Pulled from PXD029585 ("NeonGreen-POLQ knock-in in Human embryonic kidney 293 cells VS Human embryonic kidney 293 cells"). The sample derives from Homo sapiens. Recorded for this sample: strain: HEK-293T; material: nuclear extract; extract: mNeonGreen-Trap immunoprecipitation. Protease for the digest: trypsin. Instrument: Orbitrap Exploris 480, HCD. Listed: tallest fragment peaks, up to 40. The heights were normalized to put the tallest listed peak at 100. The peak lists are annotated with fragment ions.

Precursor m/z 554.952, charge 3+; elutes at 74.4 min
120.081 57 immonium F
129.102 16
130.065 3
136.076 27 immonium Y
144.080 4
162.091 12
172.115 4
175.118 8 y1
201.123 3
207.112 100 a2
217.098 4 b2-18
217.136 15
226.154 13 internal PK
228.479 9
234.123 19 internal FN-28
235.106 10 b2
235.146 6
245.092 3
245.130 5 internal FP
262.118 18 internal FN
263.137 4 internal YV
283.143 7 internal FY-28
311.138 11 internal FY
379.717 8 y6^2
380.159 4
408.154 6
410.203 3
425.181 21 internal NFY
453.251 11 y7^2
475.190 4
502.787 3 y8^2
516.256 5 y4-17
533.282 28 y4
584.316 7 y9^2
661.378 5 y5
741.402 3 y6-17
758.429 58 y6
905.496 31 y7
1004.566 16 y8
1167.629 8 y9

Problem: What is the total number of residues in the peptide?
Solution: A total of 13 residues.

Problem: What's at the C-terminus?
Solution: R, that is, arginine.

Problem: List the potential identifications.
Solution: SFNFYVFPKPFNR
Reliability: 99%

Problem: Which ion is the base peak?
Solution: m/z 207.112: a2, the first 2 residues (SF), charge 1+, minus CO.

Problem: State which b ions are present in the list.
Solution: b2.

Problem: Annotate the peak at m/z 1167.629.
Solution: m/z 1167.629: y9, the last 9 residues (YVFPKPFNR), charge 1+.

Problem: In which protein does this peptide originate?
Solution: Poly(A)-specific ribonuclease PARN (PARN, O95453), residues 87 to 99.